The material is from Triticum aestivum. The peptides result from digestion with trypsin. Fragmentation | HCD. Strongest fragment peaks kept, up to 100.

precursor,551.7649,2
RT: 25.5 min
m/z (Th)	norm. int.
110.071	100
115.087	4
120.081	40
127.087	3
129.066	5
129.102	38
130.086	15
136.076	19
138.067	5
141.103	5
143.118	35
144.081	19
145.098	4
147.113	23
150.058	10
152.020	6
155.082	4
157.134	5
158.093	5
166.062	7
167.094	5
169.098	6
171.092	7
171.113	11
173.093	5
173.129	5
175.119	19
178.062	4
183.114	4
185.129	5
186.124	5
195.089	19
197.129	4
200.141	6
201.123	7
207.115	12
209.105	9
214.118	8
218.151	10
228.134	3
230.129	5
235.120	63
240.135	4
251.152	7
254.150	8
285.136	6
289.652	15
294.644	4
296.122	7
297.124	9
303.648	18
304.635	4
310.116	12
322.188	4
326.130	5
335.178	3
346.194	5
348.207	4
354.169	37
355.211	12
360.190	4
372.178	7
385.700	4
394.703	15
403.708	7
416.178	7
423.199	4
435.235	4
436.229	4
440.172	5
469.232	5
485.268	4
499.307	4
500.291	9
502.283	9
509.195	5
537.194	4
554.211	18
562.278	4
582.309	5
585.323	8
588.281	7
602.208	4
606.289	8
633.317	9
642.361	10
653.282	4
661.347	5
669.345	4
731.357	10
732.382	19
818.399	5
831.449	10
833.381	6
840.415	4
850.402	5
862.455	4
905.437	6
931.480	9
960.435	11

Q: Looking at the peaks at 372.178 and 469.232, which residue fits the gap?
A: Gap: 97.054 | Match: proline (P) | Residue mass: 97.053

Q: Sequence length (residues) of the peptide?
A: 9 amino acid residues.

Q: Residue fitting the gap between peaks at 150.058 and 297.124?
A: Difference 147.066, in line with phenylalanine (F) (residue mass 147.068).

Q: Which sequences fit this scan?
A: HPHPHLSFM
Estimated confidence: confident

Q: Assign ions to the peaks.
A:
- 150.058: y1
- 297.124: y2
- 731.357: y6
- 235.120: b2
- 372.178: b3
- 469.232: b4
- 606.289: b5
- 303.648: b5(2+)
- 360.190: b6(2+)
- 403.708: b7(2+)
- 850.402: y7-18
- 354.169: b3-18
- 588.281: b5-18
- 294.644: b5-18(2+)
- 394.703: b7-18(2+)
- 435.235: PHLS internal
- 669.345: PHPHLS internal
- 110.071: immonium H
- 120.081: immonium F

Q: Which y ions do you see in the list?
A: y1, y2 and y6.

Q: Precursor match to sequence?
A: The computed m/z is 551.7662; the error is therefore -2.3 ppm.

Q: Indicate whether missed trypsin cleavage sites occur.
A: Zero.

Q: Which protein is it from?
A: Kappa-casein (CSN3, P02668, Bos taurus), residues 119 to 127.